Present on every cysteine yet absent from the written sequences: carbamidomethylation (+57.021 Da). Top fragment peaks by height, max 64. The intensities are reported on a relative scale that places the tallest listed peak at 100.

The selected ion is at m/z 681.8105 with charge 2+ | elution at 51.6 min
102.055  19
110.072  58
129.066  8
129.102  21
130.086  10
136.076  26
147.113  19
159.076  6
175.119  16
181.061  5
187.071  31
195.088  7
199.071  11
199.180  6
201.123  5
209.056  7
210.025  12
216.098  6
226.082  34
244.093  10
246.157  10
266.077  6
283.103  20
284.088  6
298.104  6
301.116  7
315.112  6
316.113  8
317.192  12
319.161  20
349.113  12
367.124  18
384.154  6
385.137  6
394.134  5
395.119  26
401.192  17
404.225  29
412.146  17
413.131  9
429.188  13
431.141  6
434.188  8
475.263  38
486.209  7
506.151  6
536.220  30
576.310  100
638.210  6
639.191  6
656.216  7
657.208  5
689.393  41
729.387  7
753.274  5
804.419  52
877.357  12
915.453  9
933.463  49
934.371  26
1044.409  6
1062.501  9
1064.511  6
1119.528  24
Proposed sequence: ENGEEDITASAAR, secure
Calculated monoisotopic mass: 1361.6059 Da | Explained intensity: 56% | Backbone bonds with an ion: 11 of 12 | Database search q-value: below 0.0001 | Protein: Spectrin beta chain (NEMVEDRAFT_v1g165235, A7S1C0) | Observed mass: 1361.606 Da
Annotation: 102.055 a1; 159.076 internal-AS; 175.119 y1; 187.071 internal-GE; 216.098 a2; 226.082 b2-H2O; 244.093 b2; 246.157 y2; 283.103 b3-H2O; 284.088 b3-NH3; 298.104 internal-GEE-H2O; 301.116 b3; 316.113 internal-GEE; 317.192 y3; 404.225 y4; 412.146 b4-H2O; 413.131 b4-NH3; 431.141 internal-GEED; 475.263 y5; 576.310 y6; 656.216 b6-H2O; 689.393 y7; 804.419 y8; 915.453 y9-H2O; 933.463 y9; 1062.501 y10; 1119.528 y11

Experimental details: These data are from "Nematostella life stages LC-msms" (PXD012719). In terms of species, the sample is from Nematostella vectensis. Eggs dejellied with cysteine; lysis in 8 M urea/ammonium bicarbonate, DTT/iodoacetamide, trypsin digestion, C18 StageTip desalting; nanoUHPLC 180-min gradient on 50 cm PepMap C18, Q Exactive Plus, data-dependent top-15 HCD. Enzyme: trypsin. Spectra were acquired by HCD fragmentation.